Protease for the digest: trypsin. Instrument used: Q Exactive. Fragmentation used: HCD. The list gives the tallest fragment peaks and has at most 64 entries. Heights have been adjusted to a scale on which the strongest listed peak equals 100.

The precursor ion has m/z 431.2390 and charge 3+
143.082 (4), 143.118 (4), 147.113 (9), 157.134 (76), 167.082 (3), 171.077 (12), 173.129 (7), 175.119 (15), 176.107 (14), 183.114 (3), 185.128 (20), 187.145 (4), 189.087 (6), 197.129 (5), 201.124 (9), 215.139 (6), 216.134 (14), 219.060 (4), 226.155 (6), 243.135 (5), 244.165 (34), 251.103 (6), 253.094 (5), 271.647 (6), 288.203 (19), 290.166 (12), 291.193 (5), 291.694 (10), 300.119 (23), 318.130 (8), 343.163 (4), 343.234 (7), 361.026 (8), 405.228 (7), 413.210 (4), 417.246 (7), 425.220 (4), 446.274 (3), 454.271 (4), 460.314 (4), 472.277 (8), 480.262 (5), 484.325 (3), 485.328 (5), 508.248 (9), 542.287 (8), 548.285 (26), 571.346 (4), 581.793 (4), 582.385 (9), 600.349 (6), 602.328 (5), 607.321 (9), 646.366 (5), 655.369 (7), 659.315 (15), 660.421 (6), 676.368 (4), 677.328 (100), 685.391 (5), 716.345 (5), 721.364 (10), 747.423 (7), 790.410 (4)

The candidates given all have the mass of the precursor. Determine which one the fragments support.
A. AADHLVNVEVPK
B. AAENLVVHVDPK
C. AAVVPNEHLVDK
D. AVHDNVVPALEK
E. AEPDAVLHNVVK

Answer: A
For the b and y ions, the match counts are 10 for A, 3 for B, 2 for C, 1 for D and 2 for E.

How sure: firm, 99%
Peak identities:
147.113 → y1 +K
244.165 → y2 +P
343.234 → y3 +V
472.277 → y4 +E
571.346 → y5 +V
685.391 → y6 +N
143.082 → b2 +AA
508.248 → b5 +DHL
607.321 → b6 +V
721.364 → b7 +N
226.155 → y2-18
454.271 → y4-18
602.328 → y11-17^2